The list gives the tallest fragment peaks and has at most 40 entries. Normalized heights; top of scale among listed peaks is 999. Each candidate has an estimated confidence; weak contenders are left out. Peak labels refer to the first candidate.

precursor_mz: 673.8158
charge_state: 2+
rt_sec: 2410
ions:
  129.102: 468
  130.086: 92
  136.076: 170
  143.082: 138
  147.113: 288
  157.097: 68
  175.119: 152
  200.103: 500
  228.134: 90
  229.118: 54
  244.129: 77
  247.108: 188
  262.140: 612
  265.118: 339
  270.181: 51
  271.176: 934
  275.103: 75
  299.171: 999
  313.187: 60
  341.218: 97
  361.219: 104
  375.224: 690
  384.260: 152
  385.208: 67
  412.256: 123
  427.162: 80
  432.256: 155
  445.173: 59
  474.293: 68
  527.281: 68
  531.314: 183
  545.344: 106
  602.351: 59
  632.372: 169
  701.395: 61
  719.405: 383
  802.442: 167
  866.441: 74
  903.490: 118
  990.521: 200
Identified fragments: 136.076 (immonium Y), 175.119 (y1), 265.118 (a2), 275.103 (b2-H2O), 361.219 (y3), 432.256 (y4), 545.344 (y5), 632.372 (y6), 701.395 (y7-H2O), 719.405 (y7), 802.442 (y8-CH4SO), 866.441 (y8), 903.490 (y9-CH4SO), 990.521 (y10-CH4SO)
Proposed sequence: EYSTM[+15.9949]SSLASVR [0.99]
Modifications: oxidation on M5; Elemental formula: C55H91N15O22S; Calculated monoisotopic mass: 1345.6184 Da; Cleavages seen: 7 of 11; Measured neutral mass: 1345.617 Da

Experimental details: Derived from Treponema denticola ATCC 35405. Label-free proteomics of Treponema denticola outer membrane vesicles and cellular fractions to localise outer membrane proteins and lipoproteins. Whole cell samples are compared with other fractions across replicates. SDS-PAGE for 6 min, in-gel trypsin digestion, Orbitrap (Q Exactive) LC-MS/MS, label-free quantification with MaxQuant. Sample details: strain: ATCC 35405. Enzyme: trypsin. These spectra were measured on Q Exactive.